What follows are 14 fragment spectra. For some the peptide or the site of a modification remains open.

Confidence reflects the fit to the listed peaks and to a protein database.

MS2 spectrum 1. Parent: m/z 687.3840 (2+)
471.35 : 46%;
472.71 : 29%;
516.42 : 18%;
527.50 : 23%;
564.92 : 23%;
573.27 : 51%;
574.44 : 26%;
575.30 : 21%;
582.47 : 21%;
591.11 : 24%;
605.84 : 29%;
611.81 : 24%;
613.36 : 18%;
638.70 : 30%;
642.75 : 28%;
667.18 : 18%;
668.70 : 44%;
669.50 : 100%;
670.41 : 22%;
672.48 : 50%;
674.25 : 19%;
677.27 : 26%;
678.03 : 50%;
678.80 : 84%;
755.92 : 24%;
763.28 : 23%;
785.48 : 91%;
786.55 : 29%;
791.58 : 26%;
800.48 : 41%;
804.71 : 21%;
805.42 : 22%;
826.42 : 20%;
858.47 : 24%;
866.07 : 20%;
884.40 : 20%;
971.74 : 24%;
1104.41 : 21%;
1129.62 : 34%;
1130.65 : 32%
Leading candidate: GWGTSVIVGVAAAGK selected as M+1
How sure: 0.99
Elemental formula: C62H101N17O18
Calculated mass: 1371.7510 Da
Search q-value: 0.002
Peak labels:
b5-H2O 471.35
y6 516.42
y7 573.27
y8 672.48
prec-H2O++ 678.03
prec-NH3++ 678.80
y9 785.48
y9 isotope 786.55
b8 800.48
y10 884.40
y11 971.74
y13 1129.62

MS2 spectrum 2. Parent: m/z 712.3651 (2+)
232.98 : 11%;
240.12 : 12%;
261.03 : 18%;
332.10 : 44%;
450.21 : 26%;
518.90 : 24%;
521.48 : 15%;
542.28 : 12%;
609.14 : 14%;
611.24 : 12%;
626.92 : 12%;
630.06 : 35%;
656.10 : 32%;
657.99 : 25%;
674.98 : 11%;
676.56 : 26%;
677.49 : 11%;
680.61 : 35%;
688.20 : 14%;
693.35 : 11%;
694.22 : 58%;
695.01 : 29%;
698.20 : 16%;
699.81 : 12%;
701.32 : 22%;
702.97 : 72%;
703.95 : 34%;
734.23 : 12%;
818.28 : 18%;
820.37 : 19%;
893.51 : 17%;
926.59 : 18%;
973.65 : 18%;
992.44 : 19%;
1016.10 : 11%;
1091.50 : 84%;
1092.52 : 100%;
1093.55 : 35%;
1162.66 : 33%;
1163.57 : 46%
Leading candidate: M(ox)IAPLFEELSEK selected as M+1
How sure: 0.60
Peak labels:
a2 232.98
b2 261.03
b3 332.10
b5 542.28
prec-H2O++ 702.97
y6 734.23
b7 818.28
y9 1091.50
y10 1162.66

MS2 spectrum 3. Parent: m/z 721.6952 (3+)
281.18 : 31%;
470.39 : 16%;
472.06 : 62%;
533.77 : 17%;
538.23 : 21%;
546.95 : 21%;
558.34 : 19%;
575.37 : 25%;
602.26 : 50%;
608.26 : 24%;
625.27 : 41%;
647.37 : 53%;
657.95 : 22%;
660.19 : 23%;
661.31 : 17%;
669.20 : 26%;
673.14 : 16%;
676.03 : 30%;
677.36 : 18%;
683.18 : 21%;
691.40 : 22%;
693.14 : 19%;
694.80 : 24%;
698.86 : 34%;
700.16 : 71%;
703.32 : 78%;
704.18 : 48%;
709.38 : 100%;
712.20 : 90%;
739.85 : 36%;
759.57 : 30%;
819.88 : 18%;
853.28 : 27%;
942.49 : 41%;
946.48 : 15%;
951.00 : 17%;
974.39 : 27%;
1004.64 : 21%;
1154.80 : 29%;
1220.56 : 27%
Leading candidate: no reliable match

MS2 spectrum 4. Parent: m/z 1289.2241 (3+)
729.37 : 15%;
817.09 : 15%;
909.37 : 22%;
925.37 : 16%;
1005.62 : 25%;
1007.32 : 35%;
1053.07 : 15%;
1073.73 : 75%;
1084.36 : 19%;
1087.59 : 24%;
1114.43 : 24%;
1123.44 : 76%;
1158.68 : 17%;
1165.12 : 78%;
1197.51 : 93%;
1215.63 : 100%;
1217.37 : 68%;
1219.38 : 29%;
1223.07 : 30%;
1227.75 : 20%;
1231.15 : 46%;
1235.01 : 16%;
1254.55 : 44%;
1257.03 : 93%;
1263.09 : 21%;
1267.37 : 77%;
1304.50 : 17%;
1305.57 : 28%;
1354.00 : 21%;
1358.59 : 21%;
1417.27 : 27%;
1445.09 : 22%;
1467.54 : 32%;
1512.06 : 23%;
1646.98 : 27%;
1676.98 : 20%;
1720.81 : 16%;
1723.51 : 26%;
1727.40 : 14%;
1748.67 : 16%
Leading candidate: TESENSAFFM(ox)ESESQDNGLEQLESTIINTENENI
How sure: 0.30
Peak labels:
b24++ 1354.00
b12-H2O or y12-H2O 1358.59
b15 1720.81

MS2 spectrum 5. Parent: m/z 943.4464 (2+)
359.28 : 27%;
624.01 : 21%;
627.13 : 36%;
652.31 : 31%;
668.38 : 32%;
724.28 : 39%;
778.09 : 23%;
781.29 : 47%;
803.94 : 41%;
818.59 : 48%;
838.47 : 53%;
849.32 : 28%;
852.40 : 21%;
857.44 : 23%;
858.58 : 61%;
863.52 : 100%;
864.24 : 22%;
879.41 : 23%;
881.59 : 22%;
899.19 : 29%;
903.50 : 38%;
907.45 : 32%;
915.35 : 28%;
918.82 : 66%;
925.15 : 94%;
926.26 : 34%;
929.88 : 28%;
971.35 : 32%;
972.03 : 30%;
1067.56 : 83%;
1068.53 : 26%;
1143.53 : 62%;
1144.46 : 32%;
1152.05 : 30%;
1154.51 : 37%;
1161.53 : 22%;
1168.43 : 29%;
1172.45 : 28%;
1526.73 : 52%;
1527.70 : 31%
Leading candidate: GLYSYM(ox)SPFVTYTPSR selected as M+1
How sure: 0.90
Elemental formula: C87H125N19O26S
Calculated mass: 1883.8764 Da
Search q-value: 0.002
Peak labels:
y3 359.28
y6 724.28
b7 818.59
b8 915.35
y9 1067.56
y9 isotope 1068.53
b10-H2O 1143.53
b10-H2O isotope 1144.46
y10 1154.51
b10 1161.53
b13 1526.73
b13 isotope 1527.70

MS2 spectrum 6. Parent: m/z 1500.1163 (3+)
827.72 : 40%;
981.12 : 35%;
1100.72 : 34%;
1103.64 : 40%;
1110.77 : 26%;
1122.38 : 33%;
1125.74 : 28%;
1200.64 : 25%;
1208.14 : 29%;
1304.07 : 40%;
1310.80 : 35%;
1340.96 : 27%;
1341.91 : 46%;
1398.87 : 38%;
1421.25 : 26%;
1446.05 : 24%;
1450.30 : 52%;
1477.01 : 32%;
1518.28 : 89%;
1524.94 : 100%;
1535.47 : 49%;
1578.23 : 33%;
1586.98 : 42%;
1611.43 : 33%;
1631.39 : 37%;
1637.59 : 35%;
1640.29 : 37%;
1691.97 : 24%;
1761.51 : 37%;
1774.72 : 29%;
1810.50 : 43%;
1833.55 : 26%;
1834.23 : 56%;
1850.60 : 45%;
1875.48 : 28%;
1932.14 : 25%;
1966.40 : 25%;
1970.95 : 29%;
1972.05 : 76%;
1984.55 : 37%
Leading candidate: GYPFSLREGVPTAISHGLWLNIPDYDAPTQLVKPSERNTR selected as M+3
How sure: 0.60
Peak labels:
y19++ 1100.72
b26++ 1450.30
b36-H2O++ 1966.40

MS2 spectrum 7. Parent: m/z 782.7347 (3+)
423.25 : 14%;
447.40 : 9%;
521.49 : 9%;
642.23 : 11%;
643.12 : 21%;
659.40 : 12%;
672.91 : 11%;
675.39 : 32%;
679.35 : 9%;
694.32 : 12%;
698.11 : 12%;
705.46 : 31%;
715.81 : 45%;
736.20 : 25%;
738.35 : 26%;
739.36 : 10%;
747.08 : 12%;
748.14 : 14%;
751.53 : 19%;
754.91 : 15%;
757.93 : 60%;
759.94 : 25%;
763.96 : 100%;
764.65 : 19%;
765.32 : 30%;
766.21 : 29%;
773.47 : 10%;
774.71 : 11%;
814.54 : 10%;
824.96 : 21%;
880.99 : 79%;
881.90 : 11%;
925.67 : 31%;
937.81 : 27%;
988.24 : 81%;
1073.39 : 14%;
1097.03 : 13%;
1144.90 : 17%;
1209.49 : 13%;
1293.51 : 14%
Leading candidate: EAGITILEGSFEDHESLVSAIK selected as M+1
How sure: 0.90
Elemental formula: C103H165N25O37
Calculated mass: 2344.1798 Da
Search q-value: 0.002
Peak labels:
y18+++ 659.40
b13-H2O++ 672.91
y20+++ 715.81
y14++ 759.94
y16++ 880.99
y17++ 937.81
y18++ 988.24
y20++ 1073.39

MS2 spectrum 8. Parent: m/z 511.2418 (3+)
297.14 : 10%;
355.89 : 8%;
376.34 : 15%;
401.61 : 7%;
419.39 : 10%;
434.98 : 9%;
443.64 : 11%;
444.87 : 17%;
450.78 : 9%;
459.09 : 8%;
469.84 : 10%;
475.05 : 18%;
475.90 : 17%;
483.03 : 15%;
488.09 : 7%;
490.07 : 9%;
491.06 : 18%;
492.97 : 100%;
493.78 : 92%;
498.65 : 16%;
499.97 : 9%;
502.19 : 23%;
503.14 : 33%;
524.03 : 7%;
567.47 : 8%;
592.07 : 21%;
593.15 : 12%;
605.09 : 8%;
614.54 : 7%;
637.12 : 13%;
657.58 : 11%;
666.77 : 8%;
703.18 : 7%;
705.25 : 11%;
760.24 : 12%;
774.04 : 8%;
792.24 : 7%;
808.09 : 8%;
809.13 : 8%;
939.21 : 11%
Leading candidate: VVDLDYSFSESNR selected as M+1
How sure: 0.65
Peak labels:
y4-NH3 488.09
b5-H2O 524.03
y5 592.07
y11++ 666.77
b6 705.25
b7 792.24
y7-NH3 809.13
b8 939.21

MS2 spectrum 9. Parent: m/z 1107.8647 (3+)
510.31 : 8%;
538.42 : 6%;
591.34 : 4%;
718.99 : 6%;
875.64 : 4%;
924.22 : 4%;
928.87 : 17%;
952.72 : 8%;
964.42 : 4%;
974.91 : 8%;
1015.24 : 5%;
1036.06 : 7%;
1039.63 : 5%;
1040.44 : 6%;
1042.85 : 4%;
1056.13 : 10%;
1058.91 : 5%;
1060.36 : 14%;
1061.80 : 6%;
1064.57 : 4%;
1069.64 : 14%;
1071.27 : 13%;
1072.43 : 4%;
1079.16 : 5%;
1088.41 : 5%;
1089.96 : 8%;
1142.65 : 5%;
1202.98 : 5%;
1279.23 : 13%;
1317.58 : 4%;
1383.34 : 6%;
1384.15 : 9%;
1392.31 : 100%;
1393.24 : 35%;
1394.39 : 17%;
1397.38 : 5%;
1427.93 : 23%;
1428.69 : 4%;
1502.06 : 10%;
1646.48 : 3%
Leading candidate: GVYFAPSQYEAGFTGLAHTEDDINFTISAAK selected as M+1
How sure: 0.60
Peak labels:
a5 510.31
b5 538.42
y26+++ 928.87
y18++ 952.72
y9 964.42
y21++ 1089.96
b10 1142.65
y26-H2O++ 1383.34
y26++ 1392.31
y27++ 1427.93

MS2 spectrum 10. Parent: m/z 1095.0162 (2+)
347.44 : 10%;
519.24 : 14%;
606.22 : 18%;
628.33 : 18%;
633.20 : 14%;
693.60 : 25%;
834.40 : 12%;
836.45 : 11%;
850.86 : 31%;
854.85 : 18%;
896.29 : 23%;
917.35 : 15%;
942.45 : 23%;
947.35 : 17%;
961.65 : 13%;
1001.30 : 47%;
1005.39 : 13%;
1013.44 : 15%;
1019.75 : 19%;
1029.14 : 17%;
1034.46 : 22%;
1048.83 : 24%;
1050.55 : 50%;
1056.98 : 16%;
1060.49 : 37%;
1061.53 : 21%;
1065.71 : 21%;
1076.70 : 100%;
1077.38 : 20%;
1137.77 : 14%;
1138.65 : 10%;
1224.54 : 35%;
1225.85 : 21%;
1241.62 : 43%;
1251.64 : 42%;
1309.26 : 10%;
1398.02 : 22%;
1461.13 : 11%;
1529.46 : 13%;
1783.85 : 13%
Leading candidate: STVDQFTGESSPVTFSLSDGK
How sure: 0.90
Elemental formula: C94H145N23O37
Calculated mass: 2188.0172 Da
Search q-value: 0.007
Peak labels:
y5 519.24
y6 606.22
b8 or y8-H2O 836.45
y18-H2O++ 942.45
b9-H2O 947.35
y19++ 1001.30
b10-H2O 1034.46
y10 1050.55
y11 1137.77
y11 isotope 1138.65
y12 1224.54
b17 1783.85

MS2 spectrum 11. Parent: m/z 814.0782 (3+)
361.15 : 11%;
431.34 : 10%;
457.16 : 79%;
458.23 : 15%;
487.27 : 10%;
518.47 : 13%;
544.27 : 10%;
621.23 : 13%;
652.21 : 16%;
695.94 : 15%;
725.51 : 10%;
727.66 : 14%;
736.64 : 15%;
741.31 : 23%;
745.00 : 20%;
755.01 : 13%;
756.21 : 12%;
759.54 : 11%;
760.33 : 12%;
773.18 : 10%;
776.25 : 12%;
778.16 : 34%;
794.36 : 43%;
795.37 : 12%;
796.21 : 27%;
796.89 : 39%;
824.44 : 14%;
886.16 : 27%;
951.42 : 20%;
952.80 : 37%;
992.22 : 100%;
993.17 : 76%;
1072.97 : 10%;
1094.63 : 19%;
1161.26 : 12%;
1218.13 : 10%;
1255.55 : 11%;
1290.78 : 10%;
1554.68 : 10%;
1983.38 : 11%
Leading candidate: FDYILNQQAFVDVDTNVPVNK selected as M+1
How sure: 0.40
Not ruled out: FDYILN(deam)QQAFVDVDTNVPVNK - 0.25; FDYILNQ(deam)QAFVDVDTNVPVNK - 0.10
Peak labels (best match):
y4 457.16
y4 isotope 458.23
b10++ 621.23
b5 652.21
b12++ 727.66
y14++ 773.18
y8 or y16-NH3++ 886.16
y17++ 951.42
b17++ 992.22

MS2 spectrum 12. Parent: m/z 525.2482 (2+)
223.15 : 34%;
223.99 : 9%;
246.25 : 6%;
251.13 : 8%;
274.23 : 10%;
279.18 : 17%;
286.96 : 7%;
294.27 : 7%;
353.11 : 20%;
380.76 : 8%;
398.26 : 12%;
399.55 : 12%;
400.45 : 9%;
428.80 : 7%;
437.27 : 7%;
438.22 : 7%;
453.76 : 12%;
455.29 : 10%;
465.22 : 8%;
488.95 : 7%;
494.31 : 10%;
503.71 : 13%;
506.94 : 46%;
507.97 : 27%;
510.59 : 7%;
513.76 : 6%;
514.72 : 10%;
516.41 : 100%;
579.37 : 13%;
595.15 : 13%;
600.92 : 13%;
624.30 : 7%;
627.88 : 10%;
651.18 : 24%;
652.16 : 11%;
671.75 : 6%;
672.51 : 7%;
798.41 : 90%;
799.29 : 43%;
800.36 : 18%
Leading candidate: SYFGSNFAR selected as M+1
How sure: 0.98
Elemental formula: C48H65N13O14
Calculated mass: 1047.4774 Da
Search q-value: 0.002
Peak labels:
a2 223.15
y2 246.25
b2 251.13
b3 398.26
b4-H2O 437.27
b4 455.29
y4 506.94
y6 651.18
y6 isotope 652.16
y7 798.41
y7 isotope 799.29

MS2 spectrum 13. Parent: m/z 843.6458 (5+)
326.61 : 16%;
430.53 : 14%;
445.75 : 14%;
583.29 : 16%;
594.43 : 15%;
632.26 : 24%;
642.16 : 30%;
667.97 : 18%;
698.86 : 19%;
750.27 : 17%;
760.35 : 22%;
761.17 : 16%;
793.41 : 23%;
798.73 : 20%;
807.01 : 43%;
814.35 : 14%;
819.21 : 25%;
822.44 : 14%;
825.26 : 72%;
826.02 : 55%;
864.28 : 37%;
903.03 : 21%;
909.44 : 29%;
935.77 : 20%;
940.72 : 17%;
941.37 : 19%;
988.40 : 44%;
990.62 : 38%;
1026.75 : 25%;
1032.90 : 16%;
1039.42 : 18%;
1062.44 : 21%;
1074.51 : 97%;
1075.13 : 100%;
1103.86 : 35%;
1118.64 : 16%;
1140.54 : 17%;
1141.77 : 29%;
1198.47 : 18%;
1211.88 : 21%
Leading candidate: NSKPGVPLISPPPHHDIYSIEDLAQLIFDLHQVNPNAK
How sure: 0.90
Elemental formula: C192H297N51O56
Calculated mass: 4213.1960 Da
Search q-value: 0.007
Peak labels:
b6 583.29
b12++ 594.43
y6 or y11++ 642.16
b8 793.41
y14++ 819.21
b25+++ 903.03
b26+++ 940.72
y28+++ 1074.51
y29+++ 1103.86
y10-NH3 1118.64
b21++ 1140.54

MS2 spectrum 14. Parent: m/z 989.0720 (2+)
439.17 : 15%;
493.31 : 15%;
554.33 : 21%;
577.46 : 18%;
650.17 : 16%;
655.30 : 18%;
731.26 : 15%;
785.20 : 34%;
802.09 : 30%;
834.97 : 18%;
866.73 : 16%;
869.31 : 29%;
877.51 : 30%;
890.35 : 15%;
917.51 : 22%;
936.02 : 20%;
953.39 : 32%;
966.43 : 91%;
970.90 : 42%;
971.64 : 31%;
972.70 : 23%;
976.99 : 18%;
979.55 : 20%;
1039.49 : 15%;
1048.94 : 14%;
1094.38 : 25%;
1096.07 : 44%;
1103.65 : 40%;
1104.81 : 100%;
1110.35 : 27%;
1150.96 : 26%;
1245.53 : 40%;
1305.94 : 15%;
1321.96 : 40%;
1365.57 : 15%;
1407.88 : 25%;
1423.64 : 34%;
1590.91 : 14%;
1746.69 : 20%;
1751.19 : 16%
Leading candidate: ILIDVTQVDLTTSILGFK selected as M+1
How sure: 0.40
Not ruled out: ILIDVTQVDLTTTVLGFK selected as M+1 - 0.25
Peak labels (best match):
b5 554.33
y5 577.46
b6 655.30
y16-H2O++ or y8 866.73
y10 1094.38
y12 1321.96

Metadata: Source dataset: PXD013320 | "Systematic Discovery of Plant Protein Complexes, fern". Organism(s): Ceratopteris richardii. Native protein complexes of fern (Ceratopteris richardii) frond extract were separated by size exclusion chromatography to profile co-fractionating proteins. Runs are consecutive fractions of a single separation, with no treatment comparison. Proteolytic enzyme: trypsin. Instrument | Orbitrap Fusion. Fragment masses are of low resolution, good to about 0.5 m/z.